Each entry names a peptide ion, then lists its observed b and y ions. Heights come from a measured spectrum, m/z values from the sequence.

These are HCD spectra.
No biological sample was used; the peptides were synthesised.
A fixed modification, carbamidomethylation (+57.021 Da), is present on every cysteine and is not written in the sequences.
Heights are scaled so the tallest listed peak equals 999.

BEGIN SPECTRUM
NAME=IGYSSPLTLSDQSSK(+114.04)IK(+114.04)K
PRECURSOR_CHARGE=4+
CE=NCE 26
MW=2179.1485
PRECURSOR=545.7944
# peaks
[147.113, 70][y1] [171.113, 80][b2] [334.176, 20][b3] [389.251, 70][y2]
[416.256, 20][y5^2+] [416.890, 20][y9^3+] [454.584, 50][y10^3+] [459.772, 20][y6^2+]
[488.267, 60][y11^3+] [502.335, 70][y3] [508.240, 130][b5] [523.801, 60][y7^2+]
[558.312, 90][y13^3+] [581.315, 210][y8^2+] [605.293, 200][b6] [616.334, 50][y15^3+]
[624.831, 869][y9^2+] [681.373, 519][y10^2+] [718.377, 130][b7] [731.897, 999][y11^2+]
[744.473, 20][y4] [788.439, 80][y12^2+] [819.425, 150][b8] [831.505, 50][y5]
[836.965, 90][y13^2+] [880.481, 40][y14^2+] [918.537, 70][y6] [923.997, 50][y15^2+]
[1046.595, 20][y7] [1161.622, 20][y8] [1248.654, 40][y9]
END SPECTRUM

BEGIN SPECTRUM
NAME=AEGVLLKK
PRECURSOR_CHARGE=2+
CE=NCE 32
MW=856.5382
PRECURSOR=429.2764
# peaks
[147.113, 146][y1] [201.087, 517][b2] [258.108, 202][b3] [275.208, 370][y2]
[329.237, 56][y6^2+] [357.177, 45][b4] [388.292, 247][y3] [393.758, 67][y7^2+]
[470.261, 22][b5] [501.376, 382][y4] [600.444, 67][y5] [657.466, 999][y6]
[786.508, 168][y7]
END SPECTRUM

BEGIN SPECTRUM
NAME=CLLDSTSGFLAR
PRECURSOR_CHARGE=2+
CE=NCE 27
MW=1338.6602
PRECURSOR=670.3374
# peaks
[175.119, 60][y1] [246.156, 50][y2] [274.122, 669][b2] [359.240, 60][y3]
[387.206, 270][b3] [502.233, 140][b4] [506.309, 20][y4] [563.330, 130][y5]
[650.362, 210][y6] [751.410, 250][y7] [838.442, 440][y8] [953.469, 839][y9]
[1066.553, 999][y10] [1094.519, 20][b10] [1179.637, 20][y11]
END SPECTRUM